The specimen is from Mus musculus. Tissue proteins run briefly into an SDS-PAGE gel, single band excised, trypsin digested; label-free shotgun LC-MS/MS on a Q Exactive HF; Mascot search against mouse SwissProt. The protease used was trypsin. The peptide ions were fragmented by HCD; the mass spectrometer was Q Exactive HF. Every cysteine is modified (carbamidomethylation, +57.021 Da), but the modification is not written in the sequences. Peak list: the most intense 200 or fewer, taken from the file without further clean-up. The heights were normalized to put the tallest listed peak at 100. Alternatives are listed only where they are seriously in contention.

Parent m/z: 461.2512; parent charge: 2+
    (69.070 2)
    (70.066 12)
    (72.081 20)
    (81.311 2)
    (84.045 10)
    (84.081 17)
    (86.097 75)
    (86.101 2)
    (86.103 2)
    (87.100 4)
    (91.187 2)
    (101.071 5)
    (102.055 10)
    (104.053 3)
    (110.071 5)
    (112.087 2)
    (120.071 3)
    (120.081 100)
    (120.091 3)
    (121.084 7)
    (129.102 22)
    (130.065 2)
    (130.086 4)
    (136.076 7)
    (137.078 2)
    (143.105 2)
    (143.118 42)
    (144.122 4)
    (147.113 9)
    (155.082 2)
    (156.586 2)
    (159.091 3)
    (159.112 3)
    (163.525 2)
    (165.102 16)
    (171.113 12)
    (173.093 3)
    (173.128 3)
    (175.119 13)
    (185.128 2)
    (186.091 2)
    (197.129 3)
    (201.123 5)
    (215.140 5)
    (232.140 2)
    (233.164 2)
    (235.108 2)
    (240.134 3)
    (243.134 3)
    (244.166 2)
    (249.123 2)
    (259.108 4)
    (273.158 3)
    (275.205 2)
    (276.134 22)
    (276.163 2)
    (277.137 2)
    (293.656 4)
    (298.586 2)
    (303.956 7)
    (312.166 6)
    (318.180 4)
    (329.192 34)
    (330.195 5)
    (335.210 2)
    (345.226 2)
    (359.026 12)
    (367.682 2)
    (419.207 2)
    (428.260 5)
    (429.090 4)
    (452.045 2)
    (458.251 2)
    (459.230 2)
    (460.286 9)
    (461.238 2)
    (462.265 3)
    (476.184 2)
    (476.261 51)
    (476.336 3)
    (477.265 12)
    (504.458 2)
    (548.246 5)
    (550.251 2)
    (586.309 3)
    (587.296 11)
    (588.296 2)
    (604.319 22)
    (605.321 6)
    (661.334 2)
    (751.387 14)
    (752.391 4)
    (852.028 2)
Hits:
1. GLFQFPGR (prob. 99%)
Modifications: none
Chemical formula: C44H64N12O10
Error: +1.1 ppm
Share of listed intensity explained: 65%
Backbone bonds with an ion: 6 of 7
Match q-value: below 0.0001
Protein: Obscurin (Obscn, A2AAJ9)
Residues: 8318-8325
Precursor neutral mass: 920.488 Da
Labelled peaks: 70.07 immonium P | 84.05 immonium Q-NH3 | 86.10 immonium L/I | 87.10 immonium L/I M+1 | 101.07 immonium Q | 112.09 immonium R-NH3 | 120.08 immonium F | 121.08 immonium F M+1 | 143.12 a2 | 144.12 a2 M+1 | 155.08 int(PG) | 171.11 b2 | 175.12 y1 | 232.14 y2 | 276.13 int(FQ) | 277.14 int(FQ) M+1 | 312.17 y3-NH3 | 318.18 b3 | 329.19 y3 | 330.20 y3 M+1 | 367.68 y6-NH3^2 | 458.25 y4-H2O | 459.23 y4-NH3 | 476.26 y4 | 477.27 y4 M+1 | 587.30 y5-NH3 | 588.30 y5-NH3 M+1 | 604.32 y5 | 605.32 y5 M+1 | 751.39 y6 | 752.39 y6 M+1